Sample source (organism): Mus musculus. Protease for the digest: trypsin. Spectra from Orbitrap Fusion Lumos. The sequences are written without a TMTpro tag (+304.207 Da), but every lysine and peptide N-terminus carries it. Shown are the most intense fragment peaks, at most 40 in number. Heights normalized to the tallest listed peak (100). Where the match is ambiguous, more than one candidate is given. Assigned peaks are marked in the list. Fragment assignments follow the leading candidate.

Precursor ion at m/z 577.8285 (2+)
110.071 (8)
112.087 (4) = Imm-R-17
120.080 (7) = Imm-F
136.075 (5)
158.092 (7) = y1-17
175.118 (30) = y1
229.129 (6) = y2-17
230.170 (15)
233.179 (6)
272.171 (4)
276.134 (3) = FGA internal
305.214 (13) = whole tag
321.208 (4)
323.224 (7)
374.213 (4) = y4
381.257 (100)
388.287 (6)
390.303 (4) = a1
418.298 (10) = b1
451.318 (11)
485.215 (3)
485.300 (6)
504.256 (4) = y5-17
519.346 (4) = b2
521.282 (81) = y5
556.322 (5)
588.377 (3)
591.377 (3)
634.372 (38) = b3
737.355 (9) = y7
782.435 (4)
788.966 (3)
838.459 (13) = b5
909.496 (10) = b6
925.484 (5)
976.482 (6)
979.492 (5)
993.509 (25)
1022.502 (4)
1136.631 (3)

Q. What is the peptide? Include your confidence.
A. LTDFGAAR
Reliability: high

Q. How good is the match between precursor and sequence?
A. m/z (calc) = 577.8281; error = +0.7 ppm.